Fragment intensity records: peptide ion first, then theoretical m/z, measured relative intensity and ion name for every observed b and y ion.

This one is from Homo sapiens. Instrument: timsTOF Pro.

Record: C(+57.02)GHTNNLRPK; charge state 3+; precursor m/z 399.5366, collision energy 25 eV
```text
244.17:100 "y2"
355.12:38 "b3"
400.27:45 "y3"
477.22:30 "b8(2+)"
513.35:26 "y4"
570.21:7 "b5"
627.39:19 "y5"
842.48:40 "y7"
```

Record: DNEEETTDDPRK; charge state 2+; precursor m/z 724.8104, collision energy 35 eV
```text
230.08:70 "b2"
359.12:26 "b3"
400.27:100 "y3"
488.16:21 "b4"
515.29:6 "y4"
617.20:13 "b5"
630.32:31 "y5"
718.25:23 "b6"
731.37:79 "y6"
832.42:48 "y7"
934.33:13 "b8"
961.46:13 "y8"
1049.35:14 "b9"
1090.50:6 "y9"
1219.54:25 "y10"
1302.51:18 "b11"
```

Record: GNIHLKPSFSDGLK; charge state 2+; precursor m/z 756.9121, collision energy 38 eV
```text
285.16:42 "b3"
317.22:67 "y3"
422.21:100 "b4"
432.25:16 "y4"
519.28:31 "y5"
535.30:94 "b5"
663.39:56 "b6"
666.35:45 "y6"
753.38:5 "y7"
847.48:17 "b8"
850.43:80 "y8"
978.53:53 "y9"
994.55:5 "b9"
1081.58:19 "b10"
1091.61:27 "y10"
1196.61:23 "b11"
```

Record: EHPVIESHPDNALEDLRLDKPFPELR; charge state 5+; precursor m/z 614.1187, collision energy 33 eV
```text
267.11:33 "b2"
288.20:42 "y2"
331.19:38 "y5(2+)"
364.16:22 "b3"
417.25:16 "y3"
443.76:26 "y7(2+)"
463.23:22 "b4"
514.30:100 "y4"
576.31:26 "b5"
661.37:19 "y5"
692.41:78 "y11(2+)"
758.42:18 "y6"
814.44:33 "y13(2+)"
870.99:21 "y14(2+)"
886.51:33 "y7"
906.50:46 "y15(2+)"
963.53:34 "y16(2+)"
1021.04:25 "y17(2+)"
1033.52:7 "b18(2+)"
1069.57:16 "y18(2+)"
1181.61:18 "y20(2+)"
1255.57:7 "b11"
```

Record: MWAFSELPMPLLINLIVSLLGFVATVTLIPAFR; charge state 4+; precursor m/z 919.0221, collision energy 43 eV
```text
318.13:90 "b2"
389.16:31 "b3"
490.28:100 "y4"
536.23:28 "b4"
603.36:27 "y5"
623.26:26 "b5"
716.45:63 "y6"
752.31:26 "b6"
817.49:67 "y7"
865.39:25 "b7"
902.54:32 "y17(2+)"
916.56:26 "y8"
1088.65:26 "y10"
1093.48:12 "b9"
```

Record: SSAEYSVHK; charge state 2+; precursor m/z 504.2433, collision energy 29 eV
```text
284.17:71 "y2"
383.24:13 "y3"
470.27:60 "y4"
625.25:23 "b6"
633.34:100 "y5"
724.31:40 "b7"
762.38:23 "y6"
833.42:41 "y7"
861.37:6 "b8"
920.45:19 "y8"
```

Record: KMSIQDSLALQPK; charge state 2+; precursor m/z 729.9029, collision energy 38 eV
```text
244.17:62 "y2"
260.14:36 "b2"
347.17:83 "b3"
372.22:54 "y3"
460.26:88 "b4"
485.31:33 "y4"
556.35:39 "y5"
588.32:70 "b5"
669.43:55 "y6"
703.34:59 "b6"
756.46:48 "y7"
790.38:42 "b7"
871.49:33 "y8"
974.50:96 "b9"
999.55:100 "y9"
1087.58:93 "b10"
1199.66:30 "y11"
1215.64:57 "b11"
```

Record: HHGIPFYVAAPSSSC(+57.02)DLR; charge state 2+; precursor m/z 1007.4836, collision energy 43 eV
```text
275.13:100 "b2"
288.20:70 "y2"
332.15:51 "b3"
403.23:58 "y3"
445.23:41 "b4"
542.28:31 "b5"
689.35:73 "b6"
921.41:29 "y8"
992.45:62 "y9"
1022.52:50 "b9"
1063.48:45 "y10"
1162.55:27 "y11"
```

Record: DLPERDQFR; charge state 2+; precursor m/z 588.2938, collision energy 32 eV
```text
322.19:46 "y2"
450.25:80 "y3"
565.27:98 "y4"
611.31:88 "b5"
726.34:100 "b6"
854.40:42 "b7"
947.47:17 "y7"
1001.47:86 "b8"
```